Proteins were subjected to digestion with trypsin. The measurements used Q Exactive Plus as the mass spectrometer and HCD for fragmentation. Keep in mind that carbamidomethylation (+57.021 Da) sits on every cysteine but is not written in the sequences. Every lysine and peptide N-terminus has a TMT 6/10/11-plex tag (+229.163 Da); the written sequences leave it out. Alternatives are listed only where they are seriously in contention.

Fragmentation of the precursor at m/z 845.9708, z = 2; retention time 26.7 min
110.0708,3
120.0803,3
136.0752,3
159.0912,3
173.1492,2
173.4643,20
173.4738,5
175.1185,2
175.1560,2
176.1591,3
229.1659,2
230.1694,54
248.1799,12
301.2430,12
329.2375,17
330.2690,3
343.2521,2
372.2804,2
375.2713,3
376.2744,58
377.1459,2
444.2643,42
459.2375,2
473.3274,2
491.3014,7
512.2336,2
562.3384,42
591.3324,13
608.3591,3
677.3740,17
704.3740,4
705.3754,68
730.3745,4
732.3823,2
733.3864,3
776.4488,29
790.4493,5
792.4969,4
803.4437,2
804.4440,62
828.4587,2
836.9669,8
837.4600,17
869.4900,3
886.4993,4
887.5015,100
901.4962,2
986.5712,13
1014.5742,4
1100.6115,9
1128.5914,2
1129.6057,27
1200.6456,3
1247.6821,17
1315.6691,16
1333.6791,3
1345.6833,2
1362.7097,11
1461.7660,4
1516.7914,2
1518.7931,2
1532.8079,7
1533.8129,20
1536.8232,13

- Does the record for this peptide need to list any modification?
  Negative.

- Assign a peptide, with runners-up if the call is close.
  1) VDFNVPLDADK (near certain)

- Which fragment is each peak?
    120.08 F immonium
  230.17 cleaved tag
  301.24 a1
  329.24 b1
  376.27 y1
  377.15 int(DFN)
  444.26 b2
  491.30 y2
  512.23 int(PLDAD)
  562.34 y3
  591.33 b3
  705.38 b4
  776.45 a5
  790.45 y5
  804.44 b5
  836.97 prec-H2O++
  837.46 prec-NH3++
  869.49 y6-H2O
  887.50 y6
  901.50 b6
  986.57 y7
  1014.57 b7
  1100.61 y8
  1129.61 b8
  1200.65 b9
  1247.68 y9
  1315.67 b10
  1345.68 y10-NH3
  1362.71 y10

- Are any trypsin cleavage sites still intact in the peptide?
  Count: 0.

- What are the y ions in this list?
  y1, y2, y3, y5, y6, y7, y8, y9 and y10.

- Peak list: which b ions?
  b1, b2, b3, b4, b5, b6, b7, b8, b9 and b10.

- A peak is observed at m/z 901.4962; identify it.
  Ion: b6. m/z: 901.4962. Corresponds to the first 6 residues (VDFNVP), charge 1+.